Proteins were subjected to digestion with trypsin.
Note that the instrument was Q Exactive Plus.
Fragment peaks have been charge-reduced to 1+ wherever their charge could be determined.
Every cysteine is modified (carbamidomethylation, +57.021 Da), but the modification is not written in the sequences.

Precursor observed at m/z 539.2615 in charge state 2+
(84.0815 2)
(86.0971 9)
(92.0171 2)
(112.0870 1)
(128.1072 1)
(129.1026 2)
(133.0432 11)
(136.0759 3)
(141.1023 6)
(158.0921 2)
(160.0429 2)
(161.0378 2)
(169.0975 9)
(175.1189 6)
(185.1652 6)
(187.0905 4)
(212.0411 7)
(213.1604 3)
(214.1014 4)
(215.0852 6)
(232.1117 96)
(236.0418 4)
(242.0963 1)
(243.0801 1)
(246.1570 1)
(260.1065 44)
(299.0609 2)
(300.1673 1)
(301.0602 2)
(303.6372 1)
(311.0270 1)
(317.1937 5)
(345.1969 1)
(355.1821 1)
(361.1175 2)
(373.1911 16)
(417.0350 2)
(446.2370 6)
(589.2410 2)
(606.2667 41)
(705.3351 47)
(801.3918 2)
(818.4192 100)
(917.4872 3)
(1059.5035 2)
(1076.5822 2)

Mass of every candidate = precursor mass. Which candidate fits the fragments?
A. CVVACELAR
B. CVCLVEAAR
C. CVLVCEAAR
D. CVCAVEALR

Selected: C, CVLVCEAAR. For the b and y ions, the match counts are 5 for A, 7 for B, 11 for C and 4 for D.

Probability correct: 99%
Ions assigned: 175.1189 = y1, 246.1570 = y2, 317.1937 = y3, 446.2370 = y4, 606.2667 = y5, 303.6372 = y5^2+, 705.3351 = y6, 818.4192 = y7, 917.4872 = y8, 260.1065 = b2, 373.1911 = b3, 158.0921 = y1-NH3, 300.1673 = y3-NH3, 589.2410 = y5-NH3, 801.3918 = y7-NH3, 242.0963 = b2-H2O, 355.1821 = b3-H2O, 133.0432 = a1, 232.1117 = a2, 345.1969 = a3, 185.1652 = VL-CO internal, 213.1604 = VL internal, 361.1175 = CEA internal, 86.0971 = Imm-L/I, 112.0870 = Imm-R-NH3